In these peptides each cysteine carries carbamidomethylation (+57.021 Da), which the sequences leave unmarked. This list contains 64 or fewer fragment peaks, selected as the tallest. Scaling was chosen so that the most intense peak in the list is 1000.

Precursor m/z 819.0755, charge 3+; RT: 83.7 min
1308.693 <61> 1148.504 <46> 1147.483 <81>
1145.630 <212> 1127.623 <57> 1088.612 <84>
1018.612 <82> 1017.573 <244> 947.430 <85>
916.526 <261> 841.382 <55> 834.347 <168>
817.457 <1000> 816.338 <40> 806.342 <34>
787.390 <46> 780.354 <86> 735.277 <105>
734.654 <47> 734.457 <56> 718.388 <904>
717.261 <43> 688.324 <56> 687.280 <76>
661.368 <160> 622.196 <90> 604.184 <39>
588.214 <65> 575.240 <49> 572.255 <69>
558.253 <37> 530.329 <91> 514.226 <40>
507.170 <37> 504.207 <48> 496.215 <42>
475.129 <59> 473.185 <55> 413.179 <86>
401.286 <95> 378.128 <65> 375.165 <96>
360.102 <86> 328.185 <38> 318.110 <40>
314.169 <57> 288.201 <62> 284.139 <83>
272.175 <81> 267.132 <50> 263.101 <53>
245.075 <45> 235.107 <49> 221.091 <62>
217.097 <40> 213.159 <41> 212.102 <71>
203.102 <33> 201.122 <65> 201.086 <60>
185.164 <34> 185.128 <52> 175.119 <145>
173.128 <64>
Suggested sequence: FDDEDLVLAEYGATVVGMEILR
Match confidence: 99%
Elemental formula: C109H171N25O37S
Calculated monoisotopic mass: 2454.1988 Da
Matched intensity: 75%
Bonds covered: 19 of 21
Peak labels:
1308.693 <61>(y12) 1148.504 <46>(?) 1147.483 <81>(?)
1145.630 <212>(y11) 1127.623 <57>(y11-18) 1088.612 <84>(y10)
1018.612 <82>(?) 1017.573 <244>(y9) 947.430 <85>(b8)
916.526 <261>(y8) 841.382 <55>(?) 834.347 <168>(b7)
817.457 <1000>(y7) 816.338 <40>(b7-18) 806.342 <34>(?)
787.390 <46>(?) 780.354 <86>(?) 735.277 <105>(b6)
734.654 <47>(?) 734.457 <56>(?) 718.388 <904>(y6)
717.261 <43>(?) 688.324 <56>(?) 687.280 <76>(?)
661.368 <160>(y5) 622.196 <90>(b5) 604.184 <39>(b5-18)
588.214 <65>(?) 575.240 <49>(?) 572.255 <69>(?)
558.253 <37>(?) 530.329 <91>(y4) 514.226 <40>(?)
507.170 <37>(b4) 504.207 <48>(?) 496.215 <42>(?)
475.129 <59>(internal-DDED) 473.185 <55>(internal-DEDL) 413.179 <86>(?)
401.286 <95>(y3) 378.128 <65>(b3) 375.165 <96>(?)
360.102 <86>(internal-DDE) 328.185 <38>(internal-DLV) 318.110 <40>(internal-GME)
314.169 <57>(internal-LAE) 288.201 <62>(y2) 284.139 <83>(?)
272.175 <81>(?) 267.132 <50>(?) 263.101 <53>(b2)
245.075 <45>(internal-DE) 235.107 <49>(a2) 221.091 <62>(internal-YG)
217.097 <40>(?) 213.159 <41>(internal-LV) 212.102 <71>(?)
203.102 <33>(?) 201.122 <65>(internal-TV) 201.086 <60>(internal-AE)
185.164 <34>(internal-LV-28) 185.128 <52>(internal-LA) 175.119 <145>(y1)
173.128 <64>(internal-TV-28)

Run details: The sample derives from Moorella thermoacetica ATCC 39073. Sample conditions: strain: ATCC 39073; material: spores; treatment: sporulation at 55 °C; medium: meat liver agar; extract: total spore protein extract. Proteins were cut into peptides with trypsin. Instrument: Exactive Plus (fragmentation by HCD).